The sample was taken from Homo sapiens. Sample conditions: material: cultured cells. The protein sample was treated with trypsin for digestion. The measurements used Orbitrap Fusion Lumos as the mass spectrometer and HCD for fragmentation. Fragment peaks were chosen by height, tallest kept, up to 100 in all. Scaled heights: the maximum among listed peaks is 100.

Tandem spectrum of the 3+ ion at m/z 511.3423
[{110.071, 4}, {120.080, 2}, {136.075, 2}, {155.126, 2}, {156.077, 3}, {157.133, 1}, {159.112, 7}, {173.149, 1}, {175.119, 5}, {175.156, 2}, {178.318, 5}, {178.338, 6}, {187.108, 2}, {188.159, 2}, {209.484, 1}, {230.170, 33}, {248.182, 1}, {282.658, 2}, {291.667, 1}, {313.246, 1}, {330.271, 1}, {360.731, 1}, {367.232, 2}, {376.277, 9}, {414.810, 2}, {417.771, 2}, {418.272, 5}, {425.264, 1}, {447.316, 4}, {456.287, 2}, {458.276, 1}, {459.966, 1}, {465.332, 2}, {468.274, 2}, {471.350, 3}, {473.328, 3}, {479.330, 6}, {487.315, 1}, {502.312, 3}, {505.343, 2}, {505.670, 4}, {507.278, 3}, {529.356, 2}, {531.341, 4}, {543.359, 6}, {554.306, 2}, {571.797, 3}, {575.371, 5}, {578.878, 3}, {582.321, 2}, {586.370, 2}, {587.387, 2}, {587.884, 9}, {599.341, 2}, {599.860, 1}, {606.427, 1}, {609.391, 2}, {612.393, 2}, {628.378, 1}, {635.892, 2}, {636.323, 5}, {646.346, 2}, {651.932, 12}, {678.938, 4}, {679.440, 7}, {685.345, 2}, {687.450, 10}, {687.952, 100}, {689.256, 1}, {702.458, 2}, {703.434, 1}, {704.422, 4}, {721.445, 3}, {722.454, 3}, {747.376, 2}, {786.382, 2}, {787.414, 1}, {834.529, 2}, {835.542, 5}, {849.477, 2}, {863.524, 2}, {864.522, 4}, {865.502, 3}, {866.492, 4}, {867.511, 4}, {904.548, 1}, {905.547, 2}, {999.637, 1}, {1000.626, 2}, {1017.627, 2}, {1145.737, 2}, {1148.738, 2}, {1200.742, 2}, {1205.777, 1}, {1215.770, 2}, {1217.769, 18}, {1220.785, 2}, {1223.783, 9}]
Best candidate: K(+229.16)LK(+229.16)EQAK(+229.16)
Reliability: uncertain
Runners-up: (+229.16)-KLK(+229.16)EQAK(+229.16) - outside chance
Protein: pre-rRNA 2'-O-ribose RNA methyltransferase FTSJ3 (FTSJ3, Q8IY81)
Taxon: Homo sapiens
Observed mass: 1531.005 Da
Assignments for the first candidate: {"376.277": "y1", "447.316": "y2", "575.371": "y3", "704.422": "y4", "531.341": "y5++", "587.884": "y6++", "471.350": "b2", "414.810": "b3++", "479.330": "b4++", "543.359": "b5++", "578.878": "b6++", "330.271": "a1", "505.343": "prec-H2O+++", "505.670": "prec-NH3+++", "230.170": "tag ion"}